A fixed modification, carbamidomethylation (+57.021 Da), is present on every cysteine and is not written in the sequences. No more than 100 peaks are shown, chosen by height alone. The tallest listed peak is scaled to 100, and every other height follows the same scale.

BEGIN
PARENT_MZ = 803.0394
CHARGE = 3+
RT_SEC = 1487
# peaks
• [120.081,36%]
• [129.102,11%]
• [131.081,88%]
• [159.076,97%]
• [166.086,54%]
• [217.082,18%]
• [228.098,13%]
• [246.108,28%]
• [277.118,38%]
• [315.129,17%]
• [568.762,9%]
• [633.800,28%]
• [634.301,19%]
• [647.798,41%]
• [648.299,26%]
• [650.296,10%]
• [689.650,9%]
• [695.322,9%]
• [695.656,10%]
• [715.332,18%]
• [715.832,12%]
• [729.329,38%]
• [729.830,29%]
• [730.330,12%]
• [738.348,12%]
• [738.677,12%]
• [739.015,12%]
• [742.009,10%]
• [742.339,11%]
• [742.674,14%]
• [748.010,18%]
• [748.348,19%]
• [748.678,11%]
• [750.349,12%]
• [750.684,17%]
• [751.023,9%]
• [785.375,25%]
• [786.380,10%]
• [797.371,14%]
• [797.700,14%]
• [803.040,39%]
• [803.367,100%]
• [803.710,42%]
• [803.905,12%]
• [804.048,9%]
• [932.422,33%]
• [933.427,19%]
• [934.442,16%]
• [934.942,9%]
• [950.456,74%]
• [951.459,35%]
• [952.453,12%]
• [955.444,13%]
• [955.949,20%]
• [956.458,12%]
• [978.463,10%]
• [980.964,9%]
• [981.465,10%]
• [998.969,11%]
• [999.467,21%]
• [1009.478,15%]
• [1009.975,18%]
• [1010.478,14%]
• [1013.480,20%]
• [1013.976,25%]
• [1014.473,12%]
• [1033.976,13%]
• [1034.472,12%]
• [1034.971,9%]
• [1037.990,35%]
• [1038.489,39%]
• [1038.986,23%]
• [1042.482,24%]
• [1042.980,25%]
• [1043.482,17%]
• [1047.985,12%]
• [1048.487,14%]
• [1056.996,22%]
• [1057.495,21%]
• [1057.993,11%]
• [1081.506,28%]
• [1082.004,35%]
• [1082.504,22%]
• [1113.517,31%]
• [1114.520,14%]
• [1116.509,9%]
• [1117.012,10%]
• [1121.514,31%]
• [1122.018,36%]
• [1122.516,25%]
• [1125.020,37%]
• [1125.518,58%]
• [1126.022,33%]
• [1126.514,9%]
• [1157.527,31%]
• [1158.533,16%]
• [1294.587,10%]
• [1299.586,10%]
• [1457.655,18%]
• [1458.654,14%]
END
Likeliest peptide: SASSGGGGSRGAPQHYPKTAGNSEF
Assignment confidence: high, 99%
Not ruled out: -
Chemical formula: C100H151N33O37; Monoisotopic mass: 2406.0949 Da; Mass error: +0.6 ppm; Observed mass: 2406.096 Da
Fragment ions: 166.086 is y1; 950.456 is y9; 1113.517 is y10; 738.348 is y13²⁺; 980.964 is y19²⁺; 1009.478 is y20²⁺; 1037.990 is y21²⁺; 1081.506 is y22²⁺; 1125.020 is y23²⁺; 750.349 is y23³⁺; 159.076 is b2; 246.108 is b3; 932.422 is b12; 1157.527 is b14; 1294.587 is b15; 647.798 is b15²⁺; 1457.655 is b16; 729.329 is b16²⁺; 1013.480 is b22²⁺; 1056.996 is b23²⁺; 1121.514 is b24²⁺; 277.118 is y2-H2O; 1116.509 is y23-NH3²⁺; 228.098 is b3-H2O; 315.129 is b4-H2O; 1047.985 is b23-H2O²⁺; 131.081 is a2; 797.371 is parent-NH3³⁺; 803.040 is parent³⁺; 217.082 is internal SE; 120.081 is imm F; 648.299 is b15²⁺ M+1; 729.830 is b16²⁺ M+1; 730.330 is b16²⁺ M+2; 750.684 is y23³⁺ M+1; 751.023 is y23³⁺ M+2; 797.700 is parent-NH3³⁺ M+1; 933.427 is b12 M+1; 951.459 is y9 M+1; 981.465 is y19²⁺ M+1; 1009.975 is y20²⁺ M+1; 1010.478 is y20²⁺ M+2; 1013.976 is b22²⁺ M+1; 1014.473 is b22²⁺ M+2; 1038.489 is y21²⁺ M+1; 1038.986 is y21²⁺ M+2; 1048.487 is b23-H2O²⁺ M+1; 1057.495 is b23²⁺ M+1; 1057.993 is b23²⁺ M+2; 1082.004 is y22²⁺ M+1; 1082.504 is y22²⁺ M+2; 1114.520 is y10 M+1; 1117.012 is y23-NH3²⁺ M+1; 1122.018 is b24²⁺ M+1; 1122.516 is b24²⁺ M+2; 1125.518 is y23²⁺ M+1; 1126.022 is y23²⁺ M+2; 1126.514 is y23²⁺ M+3; 1158.533 is b14 M+1; 1458.654 is b16 M+1

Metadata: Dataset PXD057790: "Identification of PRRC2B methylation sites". The specimen is from Homo sapiens. Recorded for this sample: strain: HEK 293T; extract: chymotrypsin digest. The digesting enzyme was chymotrypsin. MS instrument: Q Exactive | fragmentation: HCD.